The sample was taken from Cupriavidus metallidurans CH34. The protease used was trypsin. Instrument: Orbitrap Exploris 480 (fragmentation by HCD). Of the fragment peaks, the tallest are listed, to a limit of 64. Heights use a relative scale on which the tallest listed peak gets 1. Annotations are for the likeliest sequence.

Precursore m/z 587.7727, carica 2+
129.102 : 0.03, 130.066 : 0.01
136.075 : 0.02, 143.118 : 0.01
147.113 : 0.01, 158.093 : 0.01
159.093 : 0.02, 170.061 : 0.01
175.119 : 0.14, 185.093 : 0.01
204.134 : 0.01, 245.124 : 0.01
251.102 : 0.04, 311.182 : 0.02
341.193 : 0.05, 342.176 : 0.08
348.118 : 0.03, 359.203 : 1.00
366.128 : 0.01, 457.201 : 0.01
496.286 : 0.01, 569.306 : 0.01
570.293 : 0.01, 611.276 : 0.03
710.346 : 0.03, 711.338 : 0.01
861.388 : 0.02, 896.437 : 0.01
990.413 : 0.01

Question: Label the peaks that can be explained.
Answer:
y1 175.119
y5 611.276
y6 710.346
y8 896.437
b3 366.128
y1-NH3 158.093
b3-H2O 348.118
a2 251.102
imm(Y) 136.075

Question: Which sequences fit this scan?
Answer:
1. DYSVVASYDR (confident)